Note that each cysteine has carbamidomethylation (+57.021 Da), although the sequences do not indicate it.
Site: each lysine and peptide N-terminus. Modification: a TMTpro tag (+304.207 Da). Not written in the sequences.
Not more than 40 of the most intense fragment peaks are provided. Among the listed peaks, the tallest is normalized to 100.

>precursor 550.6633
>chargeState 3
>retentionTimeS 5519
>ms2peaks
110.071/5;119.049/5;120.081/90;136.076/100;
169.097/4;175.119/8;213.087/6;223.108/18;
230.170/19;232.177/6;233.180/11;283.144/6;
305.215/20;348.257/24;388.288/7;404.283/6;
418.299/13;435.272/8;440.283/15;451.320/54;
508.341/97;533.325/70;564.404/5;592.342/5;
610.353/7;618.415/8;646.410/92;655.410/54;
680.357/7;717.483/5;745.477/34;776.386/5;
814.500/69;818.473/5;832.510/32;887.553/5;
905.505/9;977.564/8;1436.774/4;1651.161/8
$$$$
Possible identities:
#1 LDLVSYFGK (confidence 0.99)
Mods: only the fixed ones
Chemical formula: C66[13C]14H126N12[15N]4O20
Monoisotopic mass: 1648.9685 Da
Precursor neutral mass: 1648.968 Da
Order taken from the database: none
Identified fragments:
120.08	immonium F
136.08	immonium Y
305.22	tag ion
418.30	b(1)
451.32	y(1)
508.34	y(2)
533.33	b(2)
618.42	a(3)
646.41	b(3)
655.41	y(3)
717.48	a(4)
745.48	b(4)
814.50	b(5)-H2O
818.47	y(4)
832.51	b(5)
905.51	y(5)
977.56	b(6)-H2O

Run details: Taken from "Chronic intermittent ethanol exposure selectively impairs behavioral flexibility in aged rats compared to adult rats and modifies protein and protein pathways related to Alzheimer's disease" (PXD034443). The biological material was derived from Rattus norvegicus. Experimental condition: material: hippocampus; time: aged (70 weeks old at start); tmt mix: ethanol gavage and water gavage rats; fraction: 4. Proteins were subjected to digestion with trypsin. Measurements were performed with Q Exactive HF as the instrument.